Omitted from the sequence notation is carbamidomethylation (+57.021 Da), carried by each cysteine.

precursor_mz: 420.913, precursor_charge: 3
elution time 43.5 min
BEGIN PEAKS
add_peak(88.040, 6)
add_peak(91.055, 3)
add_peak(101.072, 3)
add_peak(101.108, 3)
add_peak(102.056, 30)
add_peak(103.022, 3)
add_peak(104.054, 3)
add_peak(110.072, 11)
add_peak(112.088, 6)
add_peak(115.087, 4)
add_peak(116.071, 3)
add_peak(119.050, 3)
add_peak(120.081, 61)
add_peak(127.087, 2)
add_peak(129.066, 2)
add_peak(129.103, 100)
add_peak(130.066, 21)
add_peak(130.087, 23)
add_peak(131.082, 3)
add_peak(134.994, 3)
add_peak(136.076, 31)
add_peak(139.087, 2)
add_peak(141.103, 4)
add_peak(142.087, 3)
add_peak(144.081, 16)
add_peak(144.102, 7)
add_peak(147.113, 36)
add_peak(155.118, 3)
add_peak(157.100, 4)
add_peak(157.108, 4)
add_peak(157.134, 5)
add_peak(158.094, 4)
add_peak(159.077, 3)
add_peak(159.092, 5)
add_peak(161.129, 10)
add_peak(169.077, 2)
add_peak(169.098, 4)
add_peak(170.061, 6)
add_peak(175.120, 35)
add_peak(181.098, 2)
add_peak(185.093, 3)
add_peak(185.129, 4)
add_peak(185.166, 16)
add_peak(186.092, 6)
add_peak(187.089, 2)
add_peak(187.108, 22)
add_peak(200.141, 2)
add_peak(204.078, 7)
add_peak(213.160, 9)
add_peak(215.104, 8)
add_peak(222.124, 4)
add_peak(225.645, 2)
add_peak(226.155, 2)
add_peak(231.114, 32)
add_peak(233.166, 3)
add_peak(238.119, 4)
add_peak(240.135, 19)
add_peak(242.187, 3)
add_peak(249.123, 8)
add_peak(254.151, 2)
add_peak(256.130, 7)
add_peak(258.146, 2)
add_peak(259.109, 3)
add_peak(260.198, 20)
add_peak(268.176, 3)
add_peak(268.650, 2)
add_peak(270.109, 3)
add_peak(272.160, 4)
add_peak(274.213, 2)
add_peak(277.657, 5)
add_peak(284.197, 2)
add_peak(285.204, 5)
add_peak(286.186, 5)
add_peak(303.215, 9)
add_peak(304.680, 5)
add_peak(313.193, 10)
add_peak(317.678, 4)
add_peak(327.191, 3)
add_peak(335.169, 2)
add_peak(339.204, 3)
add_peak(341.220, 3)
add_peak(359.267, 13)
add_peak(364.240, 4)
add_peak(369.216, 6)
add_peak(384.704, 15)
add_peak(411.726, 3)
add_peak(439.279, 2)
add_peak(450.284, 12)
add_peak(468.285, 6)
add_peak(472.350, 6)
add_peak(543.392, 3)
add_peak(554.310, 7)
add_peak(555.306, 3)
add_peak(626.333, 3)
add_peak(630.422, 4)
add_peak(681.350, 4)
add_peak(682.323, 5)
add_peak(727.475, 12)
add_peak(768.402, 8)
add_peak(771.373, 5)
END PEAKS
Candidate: EFEKPSAIVIK (confidence 99%)
Mods: none
Molecular formula: C59H97N13O17
Theoretical neutral mass: 1259.7125 Da
Bond coverage: 7 of 10
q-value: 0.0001
Source protein: Bifunctional purine biosynthesis protein PurH (purH, Q1Q2A3)
Protein positions: 268-278
Organism: Kuenenia stuttgartiensis
Precursor neutral mass: 1259.717 Da
Residues whose order the peaks leave open: E1-K4
Fragment ions:
129.103: y1-18
120.081: Imm-F
147.113: y1
102.056: a1
130.087: y1-17
260.198: y2
359.267: y3
727.475: y7
249.123: a2
256.130: PSA internal
468.285: PSAIV internal
472.350: y4
369.216: PSAI internal
771.373: b7-18
630.422: y6
364.240: y7(2+)
238.119: PSA-18 internal
272.160: SAI internal
242.187: y2-18
543.392: y5
259.109: b2-18
101.108: Imm-K
284.197: AIV internal
254.151: SAI-18 internal

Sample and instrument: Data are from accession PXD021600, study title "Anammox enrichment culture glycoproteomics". Species listed for the study: Candidatus Kuenenia stuttgartensis and Candidatus Brocadia sapporoensis. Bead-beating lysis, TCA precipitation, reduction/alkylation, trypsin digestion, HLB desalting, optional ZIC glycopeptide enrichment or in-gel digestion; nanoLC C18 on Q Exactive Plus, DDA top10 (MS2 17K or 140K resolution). Sample conditions: material: enrichment culture biomass. The protease here was trypsin. Dissociation method: HCD.